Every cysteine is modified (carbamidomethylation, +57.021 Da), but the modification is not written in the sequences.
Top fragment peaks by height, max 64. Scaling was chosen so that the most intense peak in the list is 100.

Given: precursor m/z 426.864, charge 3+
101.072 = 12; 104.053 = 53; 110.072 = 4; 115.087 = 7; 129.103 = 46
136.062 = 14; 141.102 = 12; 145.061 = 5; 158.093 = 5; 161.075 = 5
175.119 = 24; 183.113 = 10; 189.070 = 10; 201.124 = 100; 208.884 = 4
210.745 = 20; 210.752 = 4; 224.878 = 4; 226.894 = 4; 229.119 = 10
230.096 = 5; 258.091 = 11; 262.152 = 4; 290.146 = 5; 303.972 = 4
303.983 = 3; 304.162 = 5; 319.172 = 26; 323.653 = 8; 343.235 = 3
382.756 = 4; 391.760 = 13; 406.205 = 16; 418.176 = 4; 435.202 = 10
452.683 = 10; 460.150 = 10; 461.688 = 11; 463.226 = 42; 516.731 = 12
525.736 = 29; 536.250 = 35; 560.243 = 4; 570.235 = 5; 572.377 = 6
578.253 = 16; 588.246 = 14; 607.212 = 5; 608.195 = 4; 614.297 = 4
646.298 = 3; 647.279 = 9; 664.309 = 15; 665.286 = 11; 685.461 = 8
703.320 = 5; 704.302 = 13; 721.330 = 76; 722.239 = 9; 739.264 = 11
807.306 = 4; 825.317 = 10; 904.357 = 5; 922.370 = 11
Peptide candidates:
- DLKPCSDGSGSR [0.99]
Chemical formula: C49H83N17O21S; Share of listed intensity explained: 45%; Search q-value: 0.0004; Protein: Synaptotagmin-7 (Syt7, Q9R0N7); Species: Mus musculus; Precursor neutral mass: 1277.570 Da; Residues the ladder does not order: D1-L2
Annotated peaks:
| m/z | ion |
|---|---|
| 175.119 | y1 |
| 262.152 | y2 |
| 319.172 | y3 |
| 406.205 | y4 |
| 463.226 | y5 |
| 578.253 | y6 |
| 665.286 | y7 |
| 825.317 | y8 |
| 922.370 | y9 |
| 461.688 | y9++ |
| 525.736 | y10++ |
| 229.119 | b2 |
| 614.297 | b5 |
| 158.093 | y1-NH3 |
| 560.243 | y6-H2O |
| 647.279 | y7-H2O |
| 807.306 | y8-H2O |
| 904.357 | y9-H2O |
| 452.683 | y9-H2O++ |
| 516.731 | y10-H2O++ |
| 201.124 | a2 |
| 145.061 | int(GS) |
| 230.096 | int(PC-CO) |
| 258.091 | int(PC) |
| 460.150 | int(PCSD) |

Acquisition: The sample material stems from Mus musculus. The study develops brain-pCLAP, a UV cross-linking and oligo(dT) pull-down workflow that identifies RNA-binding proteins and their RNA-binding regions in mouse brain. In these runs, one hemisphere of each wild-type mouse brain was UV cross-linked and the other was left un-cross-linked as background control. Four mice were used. Recorded for this sample: material: brain hemisphere dissociated cells; genotype: wild type (R6/2 littermate); treatment: UV cross-linked (254 nm); extract: oligo(dT) pull-down of RNA-bound peptides; method: Q Exactive HF, C18 nanoLC, DDA. For digestion, trypsin was used. Tandem mass spectra were obtained by HCD.